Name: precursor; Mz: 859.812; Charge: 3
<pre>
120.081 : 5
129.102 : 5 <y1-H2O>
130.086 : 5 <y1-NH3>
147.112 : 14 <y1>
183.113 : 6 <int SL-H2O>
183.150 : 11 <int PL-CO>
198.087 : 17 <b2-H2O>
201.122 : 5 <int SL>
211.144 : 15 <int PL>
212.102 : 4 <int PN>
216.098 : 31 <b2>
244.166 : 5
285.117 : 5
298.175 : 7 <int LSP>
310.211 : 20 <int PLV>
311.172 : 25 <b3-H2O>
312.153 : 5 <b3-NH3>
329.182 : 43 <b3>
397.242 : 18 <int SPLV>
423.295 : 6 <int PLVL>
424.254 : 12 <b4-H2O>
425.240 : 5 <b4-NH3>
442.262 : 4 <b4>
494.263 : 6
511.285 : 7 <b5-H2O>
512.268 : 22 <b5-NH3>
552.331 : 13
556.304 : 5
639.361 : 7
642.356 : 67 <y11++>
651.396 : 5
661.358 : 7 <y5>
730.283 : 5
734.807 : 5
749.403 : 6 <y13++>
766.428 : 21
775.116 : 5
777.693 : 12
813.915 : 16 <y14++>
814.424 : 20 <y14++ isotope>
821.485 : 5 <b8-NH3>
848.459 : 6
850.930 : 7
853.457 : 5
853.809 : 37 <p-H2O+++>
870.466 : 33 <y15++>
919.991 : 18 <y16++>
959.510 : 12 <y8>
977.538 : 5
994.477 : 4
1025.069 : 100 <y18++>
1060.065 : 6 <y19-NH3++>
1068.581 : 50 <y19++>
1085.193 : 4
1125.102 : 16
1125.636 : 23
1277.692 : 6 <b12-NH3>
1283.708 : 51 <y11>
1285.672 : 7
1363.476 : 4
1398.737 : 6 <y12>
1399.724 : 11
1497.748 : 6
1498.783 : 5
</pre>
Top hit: QSLLSPLVLEVDPNIQAVRTQEK
Estimated probability: 0.99
Close rivals: none
PTMs: none
Calculated mass: 2576.4174 Da
Bond coverage: 13 of 22
Source protein: Keratin, type II cytoskeletal 8 (KRT8, P05787)
Taxon: Homo sapiens
Stretches of unproven order: Q1-S2, P6-L7, P13-I15, Q16-V18, R19-E22

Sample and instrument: Taxon: Homo sapiens. The method of fragmentation was HCD.